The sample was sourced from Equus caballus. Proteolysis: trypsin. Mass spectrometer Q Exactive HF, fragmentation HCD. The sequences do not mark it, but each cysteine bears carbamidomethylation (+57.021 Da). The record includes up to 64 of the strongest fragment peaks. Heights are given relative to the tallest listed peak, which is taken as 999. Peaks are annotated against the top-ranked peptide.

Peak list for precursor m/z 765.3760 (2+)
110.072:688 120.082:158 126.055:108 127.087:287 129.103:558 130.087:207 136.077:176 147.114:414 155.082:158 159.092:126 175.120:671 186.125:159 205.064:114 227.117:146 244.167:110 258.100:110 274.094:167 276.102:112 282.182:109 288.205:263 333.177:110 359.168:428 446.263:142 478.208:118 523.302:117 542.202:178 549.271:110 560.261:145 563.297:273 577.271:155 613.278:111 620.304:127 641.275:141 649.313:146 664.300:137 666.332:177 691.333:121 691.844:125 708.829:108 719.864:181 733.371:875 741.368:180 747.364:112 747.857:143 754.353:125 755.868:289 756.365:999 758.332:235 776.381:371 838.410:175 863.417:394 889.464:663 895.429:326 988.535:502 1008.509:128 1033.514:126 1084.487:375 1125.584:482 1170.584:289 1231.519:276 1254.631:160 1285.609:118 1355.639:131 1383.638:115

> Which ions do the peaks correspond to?
756.365  parent-H2O++
733.371  parent-CH4SO++
110.072  imm(H)
175.120  y1
889.464  y7
988.535  y8
1125.584  y9
776.381  y6
563.297  y9++
288.205  y2
542.202  b5
1254.631  y10
577.271  b6-CH4SO
641.275  b6
1355.639  b12
691.844  y12++
754.353  b7
478.208  b5-CH4SO
205.064  b2
276.102  b3
613.278  a6

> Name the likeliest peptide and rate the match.
M[+15.9949]GAEHVITEEELR (prob. 90%)

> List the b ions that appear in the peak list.
b2, b3, b5, b6, b7 and b12.

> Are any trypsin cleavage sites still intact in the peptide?
There are none.